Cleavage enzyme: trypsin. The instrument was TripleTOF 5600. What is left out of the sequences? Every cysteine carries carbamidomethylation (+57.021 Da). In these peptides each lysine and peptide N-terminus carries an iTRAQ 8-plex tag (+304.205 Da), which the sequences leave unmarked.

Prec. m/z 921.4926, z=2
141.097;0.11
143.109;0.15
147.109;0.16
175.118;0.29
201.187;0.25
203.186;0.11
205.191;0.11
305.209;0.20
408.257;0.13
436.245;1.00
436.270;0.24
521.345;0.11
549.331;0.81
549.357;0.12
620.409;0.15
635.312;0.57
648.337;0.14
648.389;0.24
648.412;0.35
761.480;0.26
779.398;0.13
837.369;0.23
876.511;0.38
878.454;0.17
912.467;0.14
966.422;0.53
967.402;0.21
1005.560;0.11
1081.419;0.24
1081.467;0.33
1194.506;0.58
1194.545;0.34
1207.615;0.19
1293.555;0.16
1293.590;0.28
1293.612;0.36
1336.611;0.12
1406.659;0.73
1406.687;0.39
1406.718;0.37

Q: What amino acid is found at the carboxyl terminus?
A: R, that is, arginine.

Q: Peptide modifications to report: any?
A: Modifications to report: none.

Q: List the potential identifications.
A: MLVLDESDEMLSR
Assignment confidence: very high
Not ruled out: n/a

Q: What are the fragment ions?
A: 436.245 b1 | 549.331 b2 | 635.312 y5 | 966.422 y8 | 1406.687 y12 | 876.511 b5 | 648.412 b3 | 1194.545 y10 | 1081.467 y9 | 175.118 y1 | 1293.590 y11 | 761.480 b4 | 837.369 y7 | 305.209 intact tag | 1207.615 b8 | 620.409 a3 | 912.467 precursor-H2O²⁺ | 408.257 a1 | 1005.560 b6 | 521.345 a2

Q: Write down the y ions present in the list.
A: y1, y5, y7, y8, y9, y10, y11 and y12.